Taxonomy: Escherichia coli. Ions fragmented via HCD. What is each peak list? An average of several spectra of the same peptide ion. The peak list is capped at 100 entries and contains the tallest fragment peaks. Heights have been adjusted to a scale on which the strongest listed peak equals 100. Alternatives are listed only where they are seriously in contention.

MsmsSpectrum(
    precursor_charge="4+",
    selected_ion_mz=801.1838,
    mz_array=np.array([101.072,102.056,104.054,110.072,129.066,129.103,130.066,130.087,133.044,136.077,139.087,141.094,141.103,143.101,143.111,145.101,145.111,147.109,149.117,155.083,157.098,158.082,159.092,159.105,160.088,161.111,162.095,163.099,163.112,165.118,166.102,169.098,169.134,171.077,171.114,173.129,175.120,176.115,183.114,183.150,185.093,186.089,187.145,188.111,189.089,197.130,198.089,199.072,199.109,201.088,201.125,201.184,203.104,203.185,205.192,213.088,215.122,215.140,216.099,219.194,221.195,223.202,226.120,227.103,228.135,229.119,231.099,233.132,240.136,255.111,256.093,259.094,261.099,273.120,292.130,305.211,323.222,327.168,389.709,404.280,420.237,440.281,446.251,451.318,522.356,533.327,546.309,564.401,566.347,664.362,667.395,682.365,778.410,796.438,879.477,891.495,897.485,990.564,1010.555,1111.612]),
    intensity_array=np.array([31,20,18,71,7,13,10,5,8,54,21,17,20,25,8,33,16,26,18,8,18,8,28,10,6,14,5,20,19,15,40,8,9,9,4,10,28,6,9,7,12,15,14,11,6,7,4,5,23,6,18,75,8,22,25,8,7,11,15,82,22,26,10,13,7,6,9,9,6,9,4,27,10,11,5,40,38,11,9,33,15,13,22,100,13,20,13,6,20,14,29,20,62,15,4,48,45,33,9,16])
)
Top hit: (+304.21)-VEMNLVTSQGVGQSIGSVTITETDK(+304.21)
Conf.: 0.99
Close rivals: none found
Modified residues: an iTRAQ 8-plex tag on the N-terminus and an iTRAQ 8-plex tag on K25
Theoretical neutral mass: 3200.7060 Da
Source protein: Superoxide dismutase [Cu-Zn] (sodC, P0AGD1)
Position in protein: 24-48
Species: Escherichia coli
Peak identities:
- immonium Q, 101.072
- immonium E, 102.056
- immonium M, 104.054
- int SQG-18, 255.111
- int SQG, 273.120
- cleaved tag, 305.211
- b1, 404.280
- y1, 451.318
- b2, 533.327
- y2, 566.347
- b3, 664.362
- y3, 667.395
- b4, 778.410
- y4, 796.438
- y5-18, 879.477
- b5, 891.495
- y5, 897.485
- b6, 990.564
- y7, 1111.612